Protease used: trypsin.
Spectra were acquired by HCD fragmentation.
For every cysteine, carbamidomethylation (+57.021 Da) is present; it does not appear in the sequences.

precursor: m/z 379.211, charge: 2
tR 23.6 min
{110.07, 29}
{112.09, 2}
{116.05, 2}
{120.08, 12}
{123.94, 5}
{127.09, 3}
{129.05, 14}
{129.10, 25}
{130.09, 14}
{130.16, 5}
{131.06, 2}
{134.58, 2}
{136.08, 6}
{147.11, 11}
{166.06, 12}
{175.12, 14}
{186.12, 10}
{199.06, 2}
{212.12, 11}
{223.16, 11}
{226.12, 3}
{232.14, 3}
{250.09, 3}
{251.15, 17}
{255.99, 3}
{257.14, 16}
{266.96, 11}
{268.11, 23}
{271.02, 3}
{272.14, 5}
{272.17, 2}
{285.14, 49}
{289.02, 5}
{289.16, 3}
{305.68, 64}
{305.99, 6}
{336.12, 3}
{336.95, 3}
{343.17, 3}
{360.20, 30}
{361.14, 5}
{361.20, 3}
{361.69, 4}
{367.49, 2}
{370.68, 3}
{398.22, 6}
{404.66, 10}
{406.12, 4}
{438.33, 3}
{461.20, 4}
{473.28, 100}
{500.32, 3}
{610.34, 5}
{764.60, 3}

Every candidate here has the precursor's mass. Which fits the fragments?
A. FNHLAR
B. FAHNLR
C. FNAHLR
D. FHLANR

Which one? D, FHLANR.

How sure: 0.99
Fragment matches:
y4+ 473.28
y5++ 305.68
b2+ 285.14
y3+ 360.20
Imm-H 110.07
internal-HL 251.15
a2+ 257.14
y1+ 175.12
Imm-F 120.08
internal-HL-CO 223.16
b3+ 398.22
y5+ 610.34
y2-NH3+ 272.14
y2+ 289.16
y3-NH3+ 343.17
Imm-R-NH3 112.09